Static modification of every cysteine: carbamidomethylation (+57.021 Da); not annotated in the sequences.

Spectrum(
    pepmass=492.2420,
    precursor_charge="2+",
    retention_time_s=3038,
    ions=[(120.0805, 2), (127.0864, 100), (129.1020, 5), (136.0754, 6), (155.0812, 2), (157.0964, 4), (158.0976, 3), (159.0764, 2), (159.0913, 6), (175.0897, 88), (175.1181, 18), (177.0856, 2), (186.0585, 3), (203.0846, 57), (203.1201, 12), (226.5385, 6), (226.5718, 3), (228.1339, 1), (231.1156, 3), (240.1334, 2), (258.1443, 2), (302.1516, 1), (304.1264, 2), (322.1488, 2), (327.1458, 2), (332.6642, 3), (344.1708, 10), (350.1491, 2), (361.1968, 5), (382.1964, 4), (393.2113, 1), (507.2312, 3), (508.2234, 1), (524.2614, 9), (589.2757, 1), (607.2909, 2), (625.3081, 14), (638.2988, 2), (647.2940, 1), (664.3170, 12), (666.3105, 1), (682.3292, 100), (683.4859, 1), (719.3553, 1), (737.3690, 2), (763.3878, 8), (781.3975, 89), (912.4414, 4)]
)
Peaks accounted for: 175.12 = y1 +R, 361.20 = y2 +W, 524.26 = y3 +Y, 625.31 = y4 +T, 682.33 = y5 +G, 781.40 = y6 +V, 912.44 = y7 +M, 203.08 = b2 +AM, 302.15 = b3 +V, 344.17 = y2-NH3, 507.23 = y3-NH3, 607.29 = y4-H2O, 664.32 = y5-H2O, 332.66 = y5-H2O++, 763.39 = y6-H2O, 382.20 = y6-H2O++, 175.09 = a2, 129.10 = VG-CO internal, 157.10 = VG internal, 159.08 = GT internal, 203.12 = MV-CO internal, 231.12 = MV internal, 240.13 = VGT-H2O internal, 258.14 = VGT internal, 350.15 = YW internal, 136.08 = imm Y, 159.09 = imm W
Best candidate: AMVGTYWR, 99%
PTMs: none; Molecular formula: C45H66N12O11S; Mass error: -0.0 ppm; Explained intensity: 77%; Bond coverage: 7 of 7; From protein: Large ribosomal subunit protein uL6 (rplF, H9UD82); Location: 70-77; Observed mass: 982.469 Da

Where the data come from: This sample is of Fervidobacterium pennivorans DSM 9078 origin. Sample conditions: strain: DSM 9078; genome: CP003260. The protein sample was treated with trypsin for digestion. MS instrument: Orbitrap Exploris 480.